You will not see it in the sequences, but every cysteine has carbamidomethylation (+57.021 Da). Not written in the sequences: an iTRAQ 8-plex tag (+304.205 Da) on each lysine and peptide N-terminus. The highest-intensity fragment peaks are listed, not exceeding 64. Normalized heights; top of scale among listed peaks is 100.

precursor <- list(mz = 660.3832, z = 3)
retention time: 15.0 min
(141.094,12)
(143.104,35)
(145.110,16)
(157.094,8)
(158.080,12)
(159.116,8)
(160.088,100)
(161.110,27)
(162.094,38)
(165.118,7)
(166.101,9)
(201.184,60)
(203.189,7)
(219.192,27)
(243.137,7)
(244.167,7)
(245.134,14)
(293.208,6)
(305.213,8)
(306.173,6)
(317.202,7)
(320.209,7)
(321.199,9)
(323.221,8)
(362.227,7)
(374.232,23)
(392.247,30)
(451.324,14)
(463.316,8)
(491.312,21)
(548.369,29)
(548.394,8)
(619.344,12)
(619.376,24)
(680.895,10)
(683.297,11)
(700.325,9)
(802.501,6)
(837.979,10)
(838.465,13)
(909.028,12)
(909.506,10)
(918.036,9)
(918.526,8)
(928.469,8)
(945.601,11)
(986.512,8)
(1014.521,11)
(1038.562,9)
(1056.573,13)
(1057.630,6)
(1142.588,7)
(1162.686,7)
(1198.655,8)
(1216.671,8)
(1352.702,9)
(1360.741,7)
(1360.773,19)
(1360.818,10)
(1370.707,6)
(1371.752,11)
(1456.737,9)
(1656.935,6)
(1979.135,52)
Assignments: 451.324 -> y1 +K | 548.369 -> y2 +P | 1162.686 -> y7 | 1360.773 -> y9 +PT | 680.895 -> y9 2+ | 392.247 -> b1 +S | 491.312 -> b2 +V | 619.376 -> b3 +Q | 1057.630 -> y6-H2O | 463.316 -> a2 | 305.213 -> tag ion
Sequence: SVQPTSEERIPK
Assignment confidence: 0.99
PTMs: only the fixed ones
Formula: C72[13C]14H147N23[15N]2O27
Calculated monoisotopic mass: 1978.1309 Da
Share of listed intensity explained: 19%
Cleavages seen: 6 of 11
Protein match: Septin-9 (Septin9, Q80UG5)
Location: 325-336
Species: Mus musculus
Precursor neutral mass: 1978.128 Da
Stretches of unproven order: P4-T5, S6-I10

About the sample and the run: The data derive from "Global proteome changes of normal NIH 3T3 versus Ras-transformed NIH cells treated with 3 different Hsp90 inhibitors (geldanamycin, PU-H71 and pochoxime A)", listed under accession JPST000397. Source species: Mus musculus. Recorded for this sample: material: cultured fibroblast cells; time: 24 h treatment; medium: DMEM with 10% fetal bovine serum; mixed in run: normal NIH-3T3 and Ras-transformed NIH-3T3 cells treated with vehicle (DMSO), geldanamycin, PU-H71 or pochoxime A. The enzyme used for digestion was trypsin. The instrument was TripleTOF 5600.